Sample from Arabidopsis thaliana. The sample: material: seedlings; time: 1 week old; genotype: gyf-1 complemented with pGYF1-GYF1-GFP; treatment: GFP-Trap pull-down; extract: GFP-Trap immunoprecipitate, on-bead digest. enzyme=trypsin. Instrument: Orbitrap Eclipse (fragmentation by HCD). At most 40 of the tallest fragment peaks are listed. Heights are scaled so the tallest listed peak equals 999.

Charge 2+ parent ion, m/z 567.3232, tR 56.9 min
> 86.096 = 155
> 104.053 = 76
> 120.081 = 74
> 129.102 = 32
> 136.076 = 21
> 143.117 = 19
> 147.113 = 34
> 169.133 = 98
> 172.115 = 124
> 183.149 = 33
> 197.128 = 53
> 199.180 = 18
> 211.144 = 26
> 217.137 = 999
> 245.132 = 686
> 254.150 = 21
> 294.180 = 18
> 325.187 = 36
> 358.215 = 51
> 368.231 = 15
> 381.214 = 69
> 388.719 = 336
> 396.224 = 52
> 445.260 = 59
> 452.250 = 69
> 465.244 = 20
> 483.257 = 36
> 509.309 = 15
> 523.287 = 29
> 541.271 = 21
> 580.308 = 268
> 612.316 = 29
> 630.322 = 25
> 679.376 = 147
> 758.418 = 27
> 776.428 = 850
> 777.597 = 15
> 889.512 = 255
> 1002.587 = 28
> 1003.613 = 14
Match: MILPVGAASFK
Confidence in the match: 99%
Lower-ranked matches: n/a
Molecular formula: C53H88N12O13S; Mass error: +0.3 ppm; Matched intensity: 93%; Cleavages seen: 9 of 10; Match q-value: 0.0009; Residues the ladder does not order: M1-I2
What each peak is:
m/z 86.096: L/I immonium
m/z 104.053: M immonium
m/z 120.081: F immonium
m/z 129.102: y1-H2O
m/z 147.113: y1
m/z 169.133: internal PV-CO
m/z 183.149: internal LP-CO
m/z 197.128: internal PV
m/z 211.144: internal LP
m/z 217.137: a2
m/z 245.132: b2
m/z 254.150: internal PVG
m/z 294.180: y2
m/z 325.187: internal PVGA
m/z 358.215: b3
m/z 381.214: y3
m/z 388.719: y8^2
m/z 396.224: internal PVGAA
m/z 445.260: y9^2
m/z 452.250: y4
m/z 483.257: internal PVGAAS
m/z 523.287: y5
m/z 580.308: y6
m/z 679.376: y7
m/z 758.418: y8-H2O
m/z 776.428: y8
m/z 889.512: y9